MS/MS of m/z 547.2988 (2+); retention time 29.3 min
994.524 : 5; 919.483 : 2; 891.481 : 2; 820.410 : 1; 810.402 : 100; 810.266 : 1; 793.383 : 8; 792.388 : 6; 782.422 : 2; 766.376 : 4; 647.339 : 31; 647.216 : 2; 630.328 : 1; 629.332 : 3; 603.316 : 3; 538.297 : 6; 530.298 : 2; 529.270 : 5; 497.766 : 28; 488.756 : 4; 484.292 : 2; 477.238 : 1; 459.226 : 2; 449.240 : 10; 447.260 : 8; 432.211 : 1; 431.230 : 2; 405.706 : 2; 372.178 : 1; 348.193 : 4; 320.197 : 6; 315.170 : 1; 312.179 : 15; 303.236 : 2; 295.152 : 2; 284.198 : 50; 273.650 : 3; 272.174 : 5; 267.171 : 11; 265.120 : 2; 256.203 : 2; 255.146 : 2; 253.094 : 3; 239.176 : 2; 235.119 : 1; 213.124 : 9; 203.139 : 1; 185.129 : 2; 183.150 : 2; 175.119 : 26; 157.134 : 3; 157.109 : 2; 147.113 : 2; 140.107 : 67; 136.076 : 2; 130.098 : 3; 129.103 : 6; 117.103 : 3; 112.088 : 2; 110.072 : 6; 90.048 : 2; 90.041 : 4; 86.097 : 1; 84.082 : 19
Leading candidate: VK(+56.03)YTPHHR
Confidence in the match: 90%
Alternative assignments: none found
Mods: propionylation on K2; Cleavages seen: 7 of 7; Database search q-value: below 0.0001; Taxon: Homo sapiens; Precursor neutral mass: 1092.583 Da; Order not shown by the fragments: none
Peaks accounted for: {"H immonium": 110.072, "R-NH3 immonium": 112.088, "Y immonium": 136.076, "y1-H2O": 157.109, "y1": 175.119, "int. PH": 235.119, "a2": 256.203, "int. YT": 265.120, "b2-NH3": 267.171, "y4++": 273.650, "b2": 284.198, "y2-NH3": 295.152, "y2": 312.179, "y5-H2O++": 315.170, "int. K(+56.03)Y-CO": 320.197, "int. K(+56.03)Y": 348.193, "int. PHH": 372.178, "y6++": 405.706, "y3-H2O": 431.230, "y3-NH3": 432.211, "b3": 447.260, "y3": 449.240, "y7-H2O++": 488.756, "y7++": 497.766, "y4-NH3": 529.270, "b4-H2O": 530.298, "p-H2O++": 538.297, "y5-H2O": 629.332, "y5": 647.339, "b6": 782.422, "y6-H2O": 792.388, "y6-NH3": 793.383, "y6": 810.402, "a7": 891.481, "b7": 919.483, "y7": 994.524}

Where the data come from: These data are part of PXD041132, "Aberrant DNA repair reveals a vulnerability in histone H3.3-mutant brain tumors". The biological material was derived from Homo sapiens. The sample: strain: U2OS; material: cells (histone gel bands from total extract). Proteins were subjected to digestion with trypsin. The mass spectrometer used was Q Exactive HF, with HCD as the fragmentation method.